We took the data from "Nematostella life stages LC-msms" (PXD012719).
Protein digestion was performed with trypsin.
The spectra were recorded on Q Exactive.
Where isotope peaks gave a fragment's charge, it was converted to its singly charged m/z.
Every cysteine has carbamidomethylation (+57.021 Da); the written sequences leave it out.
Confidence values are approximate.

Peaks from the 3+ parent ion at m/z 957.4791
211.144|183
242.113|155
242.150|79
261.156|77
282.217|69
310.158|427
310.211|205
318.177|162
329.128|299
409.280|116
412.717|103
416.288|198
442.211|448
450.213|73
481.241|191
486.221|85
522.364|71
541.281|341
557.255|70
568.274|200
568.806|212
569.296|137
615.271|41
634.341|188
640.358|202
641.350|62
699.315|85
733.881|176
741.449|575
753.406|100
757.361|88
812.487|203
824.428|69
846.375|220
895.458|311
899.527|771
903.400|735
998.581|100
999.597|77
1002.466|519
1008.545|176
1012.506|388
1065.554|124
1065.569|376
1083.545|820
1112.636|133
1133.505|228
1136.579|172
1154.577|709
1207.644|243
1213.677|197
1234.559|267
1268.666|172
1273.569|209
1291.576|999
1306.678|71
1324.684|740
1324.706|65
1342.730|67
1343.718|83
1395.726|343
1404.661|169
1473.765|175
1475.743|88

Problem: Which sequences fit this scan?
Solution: TSAPGGGSAAAAIAAIGAALGTMVGFMSYGNK 0.99

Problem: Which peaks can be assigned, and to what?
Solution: 261.156 = y2 +NK, 318.177 = y3 +G, 481.241 = y4 +Y, 568.274 = y5 +S, 699.315 = y6 +M, 846.375 = y7 +F, 903.400 = y8 +G, 1002.466 = y9 +V, 1133.505 = y10 +M, 1234.559 = y11 +T, 1291.576 = y12 +G, 1404.661 = y13 +L, 615.271 = b8, 757.361 = b10 +AA, 1012.506 = b13 +AAI, 1083.545 = b14 +A, 1154.577 = b15 +A, 1324.684 = b17 +IG, 1395.726 = b18 +A, 1273.569 = y12-H2O, 242.113 = b3-H2O, 1136.579 = b15-H2O, 1306.678 = b17-H2O, 242.150 = AIG internal

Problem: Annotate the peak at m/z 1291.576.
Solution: m/z 1291.576 = y12; the last 12 residues (GTMVGFMSYGNK), charge 1+.

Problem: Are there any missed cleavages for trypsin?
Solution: It has none.

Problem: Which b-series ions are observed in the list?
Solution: b8, b10, b13, b14, b15, b17 and b18.

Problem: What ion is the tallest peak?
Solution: The signal at m/z 1291.576 is annotated y12: the last 12 residues (GTMVGFMSYGNK), charge 1+.